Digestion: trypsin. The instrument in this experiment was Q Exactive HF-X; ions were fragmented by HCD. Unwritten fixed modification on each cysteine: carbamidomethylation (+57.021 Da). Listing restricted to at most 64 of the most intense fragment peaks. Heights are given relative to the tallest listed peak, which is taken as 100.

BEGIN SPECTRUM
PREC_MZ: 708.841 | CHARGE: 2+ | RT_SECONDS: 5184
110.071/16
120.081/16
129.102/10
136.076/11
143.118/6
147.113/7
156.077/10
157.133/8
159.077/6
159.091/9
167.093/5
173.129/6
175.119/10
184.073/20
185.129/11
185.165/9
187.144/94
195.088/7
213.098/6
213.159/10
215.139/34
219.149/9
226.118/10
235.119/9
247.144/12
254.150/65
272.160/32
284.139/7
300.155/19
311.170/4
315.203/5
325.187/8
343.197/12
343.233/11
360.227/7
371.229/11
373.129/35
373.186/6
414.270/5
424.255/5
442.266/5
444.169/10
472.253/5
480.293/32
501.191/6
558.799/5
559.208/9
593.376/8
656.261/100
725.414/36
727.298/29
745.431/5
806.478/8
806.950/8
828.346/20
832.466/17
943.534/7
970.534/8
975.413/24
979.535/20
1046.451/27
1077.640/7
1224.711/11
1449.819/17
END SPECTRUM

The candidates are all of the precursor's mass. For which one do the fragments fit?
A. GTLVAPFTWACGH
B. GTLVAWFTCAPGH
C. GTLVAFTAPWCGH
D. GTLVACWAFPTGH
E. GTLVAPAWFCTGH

It is C, GTLVAFTAPWCGH. Series b and y, matched ions: 10 for A, 8 for B, 13 for C, 8 for D and 8 for E.

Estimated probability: 0.99
Fragment assignments: {"110.071": "Imm-H", "120.081": "Imm-F", "156.077": "y1", "159.077": "b2", "159.091": "Imm-W", "185.165": "int. LV-CO", "187.144": "int. TL-CO", "195.088": "y2-H2O", "213.098": "y2", "213.159": "int. LV", "215.139": "int. TL", "254.150": "b3-H2O", "272.160": "b3", "284.139": "int. PW", "343.233": "a4", "371.229": "b4", "373.129": "y3", "414.270": "a5", "424.255": "b5-H2O", "442.266": "b5", "444.169": "int. PWC", "501.191": "int. PWCG", "559.208": "y4", "656.261": "y5", "727.298": "y6", "828.346": "y7", "975.413": "y8", "1046.451": "y9"}